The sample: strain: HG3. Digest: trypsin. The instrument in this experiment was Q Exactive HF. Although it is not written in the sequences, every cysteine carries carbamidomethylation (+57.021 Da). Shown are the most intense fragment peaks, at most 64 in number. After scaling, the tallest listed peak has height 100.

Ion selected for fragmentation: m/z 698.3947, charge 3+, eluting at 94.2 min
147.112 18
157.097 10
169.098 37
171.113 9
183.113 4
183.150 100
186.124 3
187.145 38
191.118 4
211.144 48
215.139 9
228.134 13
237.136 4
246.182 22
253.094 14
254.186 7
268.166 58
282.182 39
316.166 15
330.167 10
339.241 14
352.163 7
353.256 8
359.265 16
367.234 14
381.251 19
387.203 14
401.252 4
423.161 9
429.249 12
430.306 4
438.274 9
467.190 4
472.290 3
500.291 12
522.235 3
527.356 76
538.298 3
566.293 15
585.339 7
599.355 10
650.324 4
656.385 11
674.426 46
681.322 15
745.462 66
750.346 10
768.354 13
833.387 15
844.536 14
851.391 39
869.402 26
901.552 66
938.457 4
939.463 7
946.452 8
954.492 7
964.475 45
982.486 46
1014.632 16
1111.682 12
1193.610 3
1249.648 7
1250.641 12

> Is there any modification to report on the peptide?
No.

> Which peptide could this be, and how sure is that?
* TLDVHDSTLPLGVAFPAIVK, 99%

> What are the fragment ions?
ion	m/z
y1	147.112
y2	246.182
y3	359.265
y4	430.306
y5	527.356
y6	674.426
y7	745.462
y8	844.536
y9	901.552
y10	1014.632
y11	1111.682
b2	215.139
b3	330.167
b5	566.293
b6	681.322
b7	768.354
b8	869.402
b9	982.486
b12	1249.648
b7-H2O	750.346
b8-H2O	851.391
b9-H2O	964.475
a2	187.145
a5	538.298
a9	954.492
int GV	157.097
int PA	169.098
int LG	171.113
int LP-CO	183.150
int LP	211.144
int GVA	228.134
int VH	237.136
int HD	253.094
int PLG	268.166
int PAI	282.182
int AFP	316.166
int DVH	352.163
int PLGV	367.234
int LPLG	381.251
int AFPA	387.203
int FPAI	429.249
int PLGVA	438.274
int DVHD	467.190
int PLGVAF	585.339